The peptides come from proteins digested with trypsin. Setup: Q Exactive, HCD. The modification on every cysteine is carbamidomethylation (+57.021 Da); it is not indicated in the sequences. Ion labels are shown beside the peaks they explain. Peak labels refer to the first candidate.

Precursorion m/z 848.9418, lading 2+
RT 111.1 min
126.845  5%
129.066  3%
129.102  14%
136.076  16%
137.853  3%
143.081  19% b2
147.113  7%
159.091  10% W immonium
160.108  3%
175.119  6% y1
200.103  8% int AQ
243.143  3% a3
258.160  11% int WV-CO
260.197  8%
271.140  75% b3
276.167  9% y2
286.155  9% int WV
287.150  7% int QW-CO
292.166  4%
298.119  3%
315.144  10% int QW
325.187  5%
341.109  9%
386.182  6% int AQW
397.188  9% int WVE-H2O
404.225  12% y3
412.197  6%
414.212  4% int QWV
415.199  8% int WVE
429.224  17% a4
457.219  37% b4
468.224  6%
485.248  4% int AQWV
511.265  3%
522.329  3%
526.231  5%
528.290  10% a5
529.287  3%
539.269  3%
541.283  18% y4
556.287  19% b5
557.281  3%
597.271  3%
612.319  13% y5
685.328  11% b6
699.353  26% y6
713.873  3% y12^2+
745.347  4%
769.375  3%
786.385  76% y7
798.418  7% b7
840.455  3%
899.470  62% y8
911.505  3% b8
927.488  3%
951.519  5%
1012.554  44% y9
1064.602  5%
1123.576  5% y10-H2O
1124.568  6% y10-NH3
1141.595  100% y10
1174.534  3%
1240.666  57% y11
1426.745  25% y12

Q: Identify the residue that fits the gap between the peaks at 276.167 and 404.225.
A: Taking the difference yields 128.058, in agreement with glutamine (Q), residue mass 128.059.

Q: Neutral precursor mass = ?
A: Mass (neutral) 1695.869 Da, computed as (m/z − 1.00728) × 2.

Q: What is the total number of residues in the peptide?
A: A total of 15 residues.

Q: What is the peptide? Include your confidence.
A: AAQWVELLSSAHQTR (99%)